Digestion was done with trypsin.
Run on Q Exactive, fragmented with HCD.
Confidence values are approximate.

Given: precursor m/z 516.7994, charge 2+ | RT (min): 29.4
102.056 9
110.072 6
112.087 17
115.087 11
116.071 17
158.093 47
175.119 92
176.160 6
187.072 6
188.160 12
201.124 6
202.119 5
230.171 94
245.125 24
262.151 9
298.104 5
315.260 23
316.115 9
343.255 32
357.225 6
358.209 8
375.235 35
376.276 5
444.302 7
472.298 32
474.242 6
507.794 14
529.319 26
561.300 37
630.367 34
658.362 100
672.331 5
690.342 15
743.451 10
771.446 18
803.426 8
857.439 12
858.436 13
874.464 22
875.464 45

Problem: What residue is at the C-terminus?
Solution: That is arginine (R).

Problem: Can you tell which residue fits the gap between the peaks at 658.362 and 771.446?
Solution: A gap of 113.084 fits leucine or isoleucine (L/I), residue mass 113.084.

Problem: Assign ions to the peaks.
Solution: y1+ +R at 175.12 | y2+ +S at 262.15 | y3+ +L at 375.24 | y5+ +GE at 561.30 | y6+ +E at 690.34 | b1+ +[TMT6plex]-L at 343.26 | b2+ +E at 472.30 | b3+ +G at 529.32 | b4+ +E at 658.36 | b5+ +L at 771.45 | y1-NH3+ at 158.09 | y2-NH3+ at 245.13 | y3-H2O+ at 357.23 | y3-NH3+ at 358.21 | y6-H2O+ at 672.33 | a1+ at 315.26 | a2+ at 444.30 | a4+ at 630.37 | a5+ at 743.45 | precursor-H2O++ at 507.79 | internal-EG at 187.07 | internal-LS at 201.12 | internal-EGE-H2O at 298.10 | internal-EGE at 316.12 | imm(E) at 102.06 | imm(R-NH3) at 112.09 | whole tag at 230.17

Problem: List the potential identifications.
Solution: [TMT6plex]-LEGELSR (confidence 85%); else [TMT6plex]-LEGEISR (confidence 15%)